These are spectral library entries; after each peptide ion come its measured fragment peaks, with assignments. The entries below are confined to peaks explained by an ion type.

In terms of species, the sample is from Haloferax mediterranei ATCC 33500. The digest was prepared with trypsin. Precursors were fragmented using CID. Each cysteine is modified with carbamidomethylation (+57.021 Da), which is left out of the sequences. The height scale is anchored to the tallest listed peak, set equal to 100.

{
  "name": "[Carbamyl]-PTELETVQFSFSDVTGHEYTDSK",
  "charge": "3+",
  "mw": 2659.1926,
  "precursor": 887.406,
  "mz_values": [70.0648, 72.0802, 86.0962, 113.0698, 120.0811, 141.0652, 214.1148, 224.1014, 234.1439, 242.1138, 243.1319, 349.1672, 353.1470, 371.1555, 450.2192, 466.2243, 484.2351, 595.2703, 696.3149, 742.3221, 795.3881, 860.3813, 881.4017, 915.8971, 924.3989, 973.9431, 1024.4580, 1024.9629, 1088.9852, 1136.5170, 1145.5179],
  "intensity_values": [36, 8, 17, 13, 11, 18, 6, 20, 25, 24, 9, 11, 100, 49, 11, 18, 38, 10, 14, 9, 16, 10, 32, 18, 30, 12, 18, 37, 42, 8, 19],
  "ion": ["immonium P", "immonium V", "immonium L/I", "a1", "immonium F", "b1", "a2", "b2-H2O", "y2", "b2", "EL internal", "y3", "b3-H2O", "b3", "y4", "b4-H2O", "b4", "b5-H2O", "b6-H2O", "y6", "b7-H2O", "y15^2", "prec-H2O^3", "y16-NH3^2", "y16^2", "y17^2", "b18^2", "b18^2+i", "y19^2", "y10", "y20^2"]
}
How sure: probable

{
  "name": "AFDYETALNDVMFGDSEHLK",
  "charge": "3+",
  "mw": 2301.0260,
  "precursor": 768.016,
  "mz_values": [72.0797, 104.0528, 120.0801, 145.0982, 173.0908, 191.1169, 219.1120, 230.0784, 279.0991, 329.1422, 334.1392, 466.7323, 526.3025, 581.7712, 696.3098, 785.3770, 838.9044, 903.4199, 903.9210, 932.4409, 1033.9692, 1042.4720, 1063.4777],
  "intensity_values": [39, 27, 73, 9, 18, 100, 88, 10, 31, 10, 56, 22, 13, 11, 10, 32, 38, 24, 38, 46, 12, 44, 19],
  "ion": ["immonium V", "immonium M", "immonium F", "TA-CO internal", "TA internal", "a2", "b2", "ND internal", "DY internal", "NDV internal", "b3", "y8^2", "y4", "y10^2", "y12^2", "y7", "y15^2", "y16^2", "y16^2+i", "y8", "y18-NH3^2", "y18^2", "y9"]
}
How sure: confident